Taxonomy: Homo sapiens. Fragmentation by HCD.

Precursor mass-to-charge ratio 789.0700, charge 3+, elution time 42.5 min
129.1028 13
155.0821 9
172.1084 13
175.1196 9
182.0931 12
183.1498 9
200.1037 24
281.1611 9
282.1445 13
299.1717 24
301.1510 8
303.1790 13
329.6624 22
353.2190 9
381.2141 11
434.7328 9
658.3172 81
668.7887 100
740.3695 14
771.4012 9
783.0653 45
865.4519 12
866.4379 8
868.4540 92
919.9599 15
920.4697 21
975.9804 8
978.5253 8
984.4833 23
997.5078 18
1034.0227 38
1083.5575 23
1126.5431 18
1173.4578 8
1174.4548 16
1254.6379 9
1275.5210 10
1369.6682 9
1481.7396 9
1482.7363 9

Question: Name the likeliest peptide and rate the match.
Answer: QAVVEEQVLDKEEPLPEEQR, probability 99%

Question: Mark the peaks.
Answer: 175.1196 y1, 303.1790 y2, 658.3172 y5, 329.6624 y5(2+), 771.4012 y6, 868.4540 y7, 434.7328 y7(2+), 997.5078 y8, 1126.5431 y9, 1254.6379 y10, 1369.6682 y11, 1482.7363 y12, 919.9599 y15(2+), 984.4833 y16(2+), 1034.0227 y17(2+), 1083.5575 y18(2+), 200.1037 b2, 299.1717 b3, 975.9804 y16-NH3(2+), 182.0931 b2-H2O, 281.1611 b3-H2O, 282.1445 b3-NH3, 381.2141 b4-NH3, 865.4519 b8-H2O, 866.4379 b8-NH3, 978.5253 b9-H2O, 740.3695 b13-H2O(2+), 172.1084 a2, 783.0653 p-H2O(3+), 920.4697 y15(2+) isotope

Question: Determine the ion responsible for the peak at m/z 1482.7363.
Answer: m/z 1482.7363, ion y12, the last 12 residues (LDKEEPLPEEQR), charge 1+.

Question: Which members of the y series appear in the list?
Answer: y1, y2, y5, y6, y7, y8, y9, y10, y11, y12, y15, y16, y17 and y18.

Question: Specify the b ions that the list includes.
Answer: b2 and b3.

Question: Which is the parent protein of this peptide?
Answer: Band 4.1-like protein 2 (EPB41L2, O43491), residues 104 to 123.